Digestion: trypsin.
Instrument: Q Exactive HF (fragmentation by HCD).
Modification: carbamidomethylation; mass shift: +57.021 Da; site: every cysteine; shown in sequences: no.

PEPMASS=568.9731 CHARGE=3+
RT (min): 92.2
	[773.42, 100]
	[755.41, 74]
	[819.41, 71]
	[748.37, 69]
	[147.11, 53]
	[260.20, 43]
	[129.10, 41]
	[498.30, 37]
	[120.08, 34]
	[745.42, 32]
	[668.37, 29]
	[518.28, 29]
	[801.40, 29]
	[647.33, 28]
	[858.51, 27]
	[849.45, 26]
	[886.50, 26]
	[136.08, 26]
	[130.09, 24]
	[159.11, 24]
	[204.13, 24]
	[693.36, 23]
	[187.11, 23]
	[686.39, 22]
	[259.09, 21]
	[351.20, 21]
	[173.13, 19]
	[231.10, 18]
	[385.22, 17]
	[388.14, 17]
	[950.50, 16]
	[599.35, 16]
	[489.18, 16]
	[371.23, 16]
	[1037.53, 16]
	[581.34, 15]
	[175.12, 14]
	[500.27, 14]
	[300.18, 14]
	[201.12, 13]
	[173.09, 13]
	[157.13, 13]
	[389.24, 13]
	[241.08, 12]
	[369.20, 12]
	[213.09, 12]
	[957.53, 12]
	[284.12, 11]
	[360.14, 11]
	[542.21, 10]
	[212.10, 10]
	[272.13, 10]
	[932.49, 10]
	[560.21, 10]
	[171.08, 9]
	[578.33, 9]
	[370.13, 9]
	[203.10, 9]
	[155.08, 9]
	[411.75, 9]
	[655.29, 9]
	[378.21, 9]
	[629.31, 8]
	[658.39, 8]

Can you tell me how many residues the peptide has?
Length: 15 residues.

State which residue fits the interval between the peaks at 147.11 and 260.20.
The spacing of 113.09 matches leucine or isoleucine (L/I), whose residue mass is 113.08.

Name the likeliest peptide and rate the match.
DRIITSSLATEEELK
Posterior probability: 99%
Other possibilities: nothing close

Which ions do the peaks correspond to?
773.42,b7
755.41,b7-H2O
819.41,y7
748.37,y6
147.11,y1
260.20,y2
129.10,y1-H2O
498.30,b4
745.42,a7
668.37,b6-H2O
518.28,y4
801.40,y7-H2O
647.33,y5
858.51,a8
886.50,b8
130.09,y1-NH3
686.39,b6
259.09,int(EE)
173.13,int(SL-CO)
231.10,int(TE)
385.22,b3
388.14,int(EEE)
599.35,b5
489.18,int(TEEE)
371.23,y3-H2O
581.34,b5-H2O
500.27,y4-H2O
300.18,b5++
201.12,int(SL)
173.09,int(AT)
389.24,y3
241.08,int(EE-H2O)
213.09,int(TE-H2O)
957.53,b9
360.14,int(TEE)
272.13,b2
932.49,y8
370.13,int(EEE-H2O)
203.10,int(TE-CO)
155.08,int(AT-H2O)
378.21,b7-H2O++
629.31,y5-H2O
658.39,a6